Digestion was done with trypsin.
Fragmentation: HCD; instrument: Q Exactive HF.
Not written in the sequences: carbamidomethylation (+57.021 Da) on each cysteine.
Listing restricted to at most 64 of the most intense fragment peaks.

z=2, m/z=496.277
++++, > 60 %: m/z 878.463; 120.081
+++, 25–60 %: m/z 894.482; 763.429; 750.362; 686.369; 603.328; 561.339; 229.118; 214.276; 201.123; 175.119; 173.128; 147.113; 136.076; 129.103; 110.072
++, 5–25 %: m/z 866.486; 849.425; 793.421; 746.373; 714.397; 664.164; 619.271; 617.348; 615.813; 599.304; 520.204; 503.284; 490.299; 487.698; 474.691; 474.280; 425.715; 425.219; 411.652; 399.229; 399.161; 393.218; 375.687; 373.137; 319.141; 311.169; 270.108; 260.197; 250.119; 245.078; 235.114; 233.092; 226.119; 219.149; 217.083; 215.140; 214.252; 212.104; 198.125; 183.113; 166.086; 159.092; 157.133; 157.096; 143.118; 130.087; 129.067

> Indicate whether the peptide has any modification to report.
No, none to report.

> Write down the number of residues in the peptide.
8 residues.

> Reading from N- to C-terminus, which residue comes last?
K, that is, lysine.

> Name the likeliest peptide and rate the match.
1. IDEQFVLK	0.95

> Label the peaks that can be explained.
* 147.113 = y1
* 260.197 = y2
* 763.429 = y6
* 878.463 = y7
* 229.118 = b2
* 129.103 = y1-H2O
* 130.087 = y1-NH3
* 201.123 = a2
* 373.137 = DEQ internal
* 520.204 = DEQF internal
* 120.081 = Imm-F

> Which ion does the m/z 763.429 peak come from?
It is y6 at m/z 763.429: the last 6 residues (EQFVLK), charge 1+.